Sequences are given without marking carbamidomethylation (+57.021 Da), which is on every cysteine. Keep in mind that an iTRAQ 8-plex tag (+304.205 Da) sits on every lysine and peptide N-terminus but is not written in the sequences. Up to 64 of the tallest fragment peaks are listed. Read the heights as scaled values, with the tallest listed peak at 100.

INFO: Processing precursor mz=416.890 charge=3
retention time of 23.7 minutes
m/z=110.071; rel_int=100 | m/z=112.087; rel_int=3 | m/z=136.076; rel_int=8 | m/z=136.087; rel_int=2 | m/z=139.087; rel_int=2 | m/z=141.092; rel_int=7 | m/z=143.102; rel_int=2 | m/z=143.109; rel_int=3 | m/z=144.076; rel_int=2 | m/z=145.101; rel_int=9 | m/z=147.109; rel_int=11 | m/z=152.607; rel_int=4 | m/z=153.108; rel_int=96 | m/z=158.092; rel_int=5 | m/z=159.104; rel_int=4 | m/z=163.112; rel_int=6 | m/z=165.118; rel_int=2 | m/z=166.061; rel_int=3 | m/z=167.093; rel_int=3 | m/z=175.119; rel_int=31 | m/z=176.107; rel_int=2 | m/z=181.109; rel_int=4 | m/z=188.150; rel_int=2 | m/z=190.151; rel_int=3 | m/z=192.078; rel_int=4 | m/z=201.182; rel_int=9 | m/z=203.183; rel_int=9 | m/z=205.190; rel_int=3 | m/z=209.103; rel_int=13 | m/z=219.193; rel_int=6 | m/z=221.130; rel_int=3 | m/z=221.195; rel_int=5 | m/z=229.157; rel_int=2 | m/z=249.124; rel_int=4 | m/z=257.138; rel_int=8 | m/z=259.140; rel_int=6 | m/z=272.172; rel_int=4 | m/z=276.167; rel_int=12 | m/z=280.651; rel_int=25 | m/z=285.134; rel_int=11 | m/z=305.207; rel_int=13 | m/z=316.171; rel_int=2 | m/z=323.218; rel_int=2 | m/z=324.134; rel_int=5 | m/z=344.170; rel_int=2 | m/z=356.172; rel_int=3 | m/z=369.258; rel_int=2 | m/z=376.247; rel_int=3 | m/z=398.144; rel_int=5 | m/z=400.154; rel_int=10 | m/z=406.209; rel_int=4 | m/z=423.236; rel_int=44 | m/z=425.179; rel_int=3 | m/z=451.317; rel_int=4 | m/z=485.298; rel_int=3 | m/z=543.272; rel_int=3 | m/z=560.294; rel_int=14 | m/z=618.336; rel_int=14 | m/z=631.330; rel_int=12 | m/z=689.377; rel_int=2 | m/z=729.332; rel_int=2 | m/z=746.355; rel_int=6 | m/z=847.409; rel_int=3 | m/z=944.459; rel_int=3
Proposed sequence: PTDAHFTR - 99%
Mods: only the fixed ones
Molecular formula: C48[13C]7H85N16[15N]O16
Matched intensity: 56%
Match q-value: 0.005
Organism: Capra hircus
Measured neutral mass: 1247.648 Da
Order taken from the database: none
Assigned peaks:
m/z=110.071; rel_int=100; ion=Imm-H | m/z=112.087; rel_int=3; ion=Imm-R-NH3 | m/z=136.076; rel_int=8; ion=none | m/z=136.087; rel_int=2; ion=none | m/z=139.087; rel_int=2; ion=none | m/z=141.092; rel_int=7; ion=none | m/z=143.102; rel_int=2; ion=none | m/z=143.109; rel_int=3; ion=none | m/z=144.076; rel_int=2; ion=none | m/z=145.101; rel_int=9; ion=none | m/z=147.109; rel_int=11; ion=none | m/z=152.607; rel_int=4; ion=none | m/z=153.108; rel_int=96; ion=none | m/z=158.092; rel_int=5; ion=y1-NH3+ | m/z=159.104; rel_int=4; ion=none | m/z=163.112; rel_int=6; ion=none | m/z=165.118; rel_int=2; ion=none | m/z=166.061; rel_int=3; ion=none | m/z=167.093; rel_int=3; ion=none | m/z=175.119; rel_int=31; ion=y1+ | m/z=176.107; rel_int=2; ion=none | m/z=181.109; rel_int=4; ion=internal-AH-CO | m/z=188.150; rel_int=2; ion=none | m/z=190.151; rel_int=3; ion=none | m/z=192.078; rel_int=4; ion=none | m/z=201.182; rel_int=9; ion=none | m/z=203.183; rel_int=9; ion=none | m/z=205.190; rel_int=3; ion=none | m/z=209.103; rel_int=13; ion=internal-AH | m/z=219.193; rel_int=6; ion=none | m/z=221.130; rel_int=3; ion=internal-FT-CO | m/z=221.195; rel_int=5; ion=none | m/z=229.157; rel_int=2; ion=none | m/z=249.124; rel_int=4; ion=internal-FT | m/z=257.138; rel_int=8; ion=internal-HF-CO | m/z=259.140; rel_int=6; ion=y2-NH3+ | m/z=272.172; rel_int=4; ion=none | m/z=276.167; rel_int=12; ion=y2+ | m/z=280.651; rel_int=25; ion=y4++ | m/z=285.134; rel_int=11; ion=internal-HF | m/z=305.207; rel_int=13; ion=none | m/z=316.171; rel_int=2; ion=y5++ | m/z=323.218; rel_int=2; ion=none | m/z=324.134; rel_int=5; ion=none | m/z=344.170; rel_int=2; ion=none | m/z=356.172; rel_int=3; ion=internal-AHF | m/z=369.258; rel_int=2; ion=none | m/z=376.247; rel_int=3; ion=none | m/z=398.144; rel_int=5; ion=none | m/z=400.154; rel_int=10; ion=none | m/z=406.209; rel_int=4; ion=y3-NH3+ | m/z=423.236; rel_int=44; ion=y3+ | m/z=425.179; rel_int=3; ion=internal-TDAH | m/z=451.317; rel_int=4; ion=none | m/z=485.298; rel_int=3; ion=b2-H2O+ | m/z=543.272; rel_int=3; ion=y4-NH3+ | m/z=560.294; rel_int=14; ion=y4+ | m/z=618.336; rel_int=14; ion=b3+ | m/z=631.330; rel_int=12; ion=y5+ | m/z=689.377; rel_int=2; ion=b4+ | m/z=729.332; rel_int=2; ion=y6-NH3+ | m/z=746.355; rel_int=6; ion=y6+ | m/z=847.409; rel_int=3; ion=y7+ | m/z=944.459; rel_int=3; ion=none

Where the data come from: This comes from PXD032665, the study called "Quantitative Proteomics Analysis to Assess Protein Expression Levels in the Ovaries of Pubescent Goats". organism=Capra hircus. Sample conditions: strain: Anhui white goat; material: ovary; itraq mix: prepubertal and pubertal ovaries. Digestion: trypsin. Instrument | Q Exactive HF.